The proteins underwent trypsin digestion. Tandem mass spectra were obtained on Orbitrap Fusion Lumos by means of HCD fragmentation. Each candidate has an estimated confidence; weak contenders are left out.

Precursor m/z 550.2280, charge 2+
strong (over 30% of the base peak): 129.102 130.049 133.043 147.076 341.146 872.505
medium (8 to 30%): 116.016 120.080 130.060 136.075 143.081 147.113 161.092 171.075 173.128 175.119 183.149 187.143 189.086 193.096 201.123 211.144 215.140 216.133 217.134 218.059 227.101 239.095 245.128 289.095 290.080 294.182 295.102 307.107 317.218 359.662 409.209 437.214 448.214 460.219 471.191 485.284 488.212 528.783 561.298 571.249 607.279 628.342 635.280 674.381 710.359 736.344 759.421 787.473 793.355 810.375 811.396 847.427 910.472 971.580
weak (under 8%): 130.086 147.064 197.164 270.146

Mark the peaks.
147.076 [y1 +Q], 307.107 [y2 +C(cam)], 245.128 [b2 +FP], 488.212 [b4 +EN], 635.280 [b5 +F], 793.355 [b7 +TG], 130.049 [y1-NH3], 289.095 [y2-H2O], 290.080 [y2-NH3], 471.191 [b4-NH3], 217.134 [a2], 460.219 [a4], 341.146 [int PEN], 120.080 [imm. F], 133.043 [imm. C(cam)]

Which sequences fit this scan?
{"FPENFTGC(cam)Q": "confident, 99%"}

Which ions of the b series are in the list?
b2, b4, b5 and b7.

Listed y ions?
y1 and y2.

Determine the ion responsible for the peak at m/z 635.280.
The signal at m/z 635.280 corresponds to b5, namely the first 5 residues (FPENF), charge 1+.